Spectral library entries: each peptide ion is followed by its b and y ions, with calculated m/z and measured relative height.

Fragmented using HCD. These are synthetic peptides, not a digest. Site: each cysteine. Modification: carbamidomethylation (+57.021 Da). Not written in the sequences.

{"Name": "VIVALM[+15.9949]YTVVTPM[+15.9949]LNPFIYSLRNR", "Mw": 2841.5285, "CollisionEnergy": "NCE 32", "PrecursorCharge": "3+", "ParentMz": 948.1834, "peakList": [[1019.051, 1000, "y17^2+"], [213.160, 972, "b2"], [1100.583, 834, "y18^2+"], [1068.595, 790, "y8"], [818.935, 730, "y13^2+"], [918.993, 726, "y15^2+"], [312.228, 653, "b3"], [869.459, 598, "y14^2+"], [968.527, 581, "y16^2+"], [383.265, 546, "b4"], [1174.100, 483, "y19^2+"], [175.119, 408, "y1"], [1266.161, 288, "y21^2+"], [1230.643, 278, "y20^2+"], [1315.695, 174, "y22^2+"], [583.327, 163, "y9^2+"]]}

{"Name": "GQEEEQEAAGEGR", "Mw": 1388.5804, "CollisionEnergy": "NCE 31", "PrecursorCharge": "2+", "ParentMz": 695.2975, "peakList": [[186.087, 1000, "b2"], [418.204, 972, "y4"], [560.279, 960, "y6"], [817.380, 876, "y8"], [689.321, 843, "y7"], [946.422, 841, "y9"], [1204.508, 797, "y11"], [489.242, 787, "y5"], [1075.465, 647, "y10"], [232.140, 478, "y2"], [315.130, 400, "b3"], [444.173, 153, "b4"], [361.183, 137, "y3"], [573.215, 116, "b5"], [830.316, 71, "b7"], [901.353, 65, "b8"], [701.274, 65, "b6"], [972.391, 63, "b9"], [175.119, 63, "y1"]]}

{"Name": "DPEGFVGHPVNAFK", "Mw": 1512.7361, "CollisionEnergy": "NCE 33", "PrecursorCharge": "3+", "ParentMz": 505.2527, "peakList": [[675.382, 1000, "y6"], [213.087, 592, "b2"], [586.814, 498, "y11^2+"], [147.113, 414, "y1"], [338.195, 361, "y6^2+"], [484.769, 327, "y9^2+"], [435.235, 251, "y8^2+"], [869.463, 207, "y8"], [651.336, 207, "y12^2+"], [342.130, 199, "b3"], [406.724, 186, "y7^2+"], [479.261, 185, "y4"], [294.181, 164, "y2"], [558.303, 100, "y10^2+"], [578.330, 96, "y5"], [365.218, 88, "y3"], [399.151, 68, "b4"], [812.441, 67, "y7"], [968.531, 49, "y9"], [546.219, 42, "b5"], [702.309, 40, "b7"], [699.862, 21, "y13^2+"], [839.368, 20, "b8"], [420.188, 16, "b8^2+"], [645.288, 16, "b6"], [575.270, 15, "b11^2+"], [610.788, 9, "b12^2+"], [183.113, 8, "y3^2+"], [240.134, 6, "y4^2+"], [1220.569, 4, "b12"]]}

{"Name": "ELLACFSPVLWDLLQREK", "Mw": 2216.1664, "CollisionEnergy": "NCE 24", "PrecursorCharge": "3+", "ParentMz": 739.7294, "peakList": [[931.485, 1000, "y15^2+"], [895.967, 962, "y14^2+"], [815.951, 664, "y13^2+"], [988.027, 394, "y16^2+"], [243.134, 358, "b2"], [742.417, 347, "y12^2+"], [356.218, 161, "b3"], [698.901, 141, "y11^2+"], [427.255, 50, "b4"], [1087.589, 35, "y8"], [786.483, 29, "y6"], [147.113, 25, "y1"], [1200.674, 22, "y9"], [901.510, 18, "y7"], [560.315, 18, "y4"], [1396.795, 17, "y11"], [432.257, 16, "y3"], [600.840, 16, "y9^2+"], [544.298, 10, "y8^2+"], [1044.569, 10, "y17^2+"], [393.745, 9, "y6^2+"]]}

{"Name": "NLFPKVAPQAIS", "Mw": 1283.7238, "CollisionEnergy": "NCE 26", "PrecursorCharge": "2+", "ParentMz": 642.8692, "peakList": [[1066.604, 1000, "b10"], [533.806, 714, "b10^2+"], [375.203, 710, "b3"], [910.536, 696, "y9"], [228.134, 617, "b2"], [498.287, 495, "b9^2+"], [1057.604, 285, "y10"], [770.456, 283, "b7"], [219.134, 257, "y2"], [995.567, 205, "b9"], [515.282, 184, "y5"], [699.419, 66, "b6"], [586.320, 42, "y6"], [434.258, 34, "b8^2+"], [290.171, 32, "y3"], [590.348, 31, "b11^2+"], [529.306, 21, "y10^2+"], [813.483, 18, "y8"], [867.509, 17, "b8"], [472.255, 12, "b4"], [418.230, 11, "y4"], [106.050, 11, "y1"]]}

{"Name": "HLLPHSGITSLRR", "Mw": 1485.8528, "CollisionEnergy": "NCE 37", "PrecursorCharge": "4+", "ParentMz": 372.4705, "peakList": [[175.119, 1000, "y1"], [445.264, 698, "y8^2+"], [251.150, 618, "b2"], [364.234, 439, "b3"], [401.748, 257, "y7^2+"], [562.320, 190, "y10^2+"], [513.794, 177, "y9^2+"], [342.865, 125, "y9^3+"], [632.384, 111, "y5"], [461.287, 95, "b4"], [316.696, 94, "y5^2+"], [343.193, 74, "b6^2+"], [299.677, 70, "b5^2+"], [531.336, 60, "y4"], [889.521, 55, "y8"], [371.703, 54, "b7^2+"], [266.172, 32, "y4^2+"], [222.656, 25, "y3^2+"], [268.168, 22, "y7^3+"], [802.489, 16, "y7"], [331.220, 16, "y2"]]}

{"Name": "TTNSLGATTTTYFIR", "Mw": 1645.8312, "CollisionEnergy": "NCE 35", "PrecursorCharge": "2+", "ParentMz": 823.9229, "peakList": [[1130.584, 1000, "y10"], [1002.525, 321, "y8"], [1073.563, 203, "y9"], [1243.668, 193, "y11"], [901.478, 161, "y7"], [203.103, 150, "b2"], [1330.700, 115, "y12"], [404.178, 107, "b4"], [175.119, 99, "y1"], [800.430, 92, "y6"], [699.382, 62, "y5"], [1444.743, 57, "y13"], [435.271, 51, "y3"], [598.335, 47, "y4"], [317.146, 44, "b3"], [288.203, 35, "y2"], [517.262, 10, "b5"]]}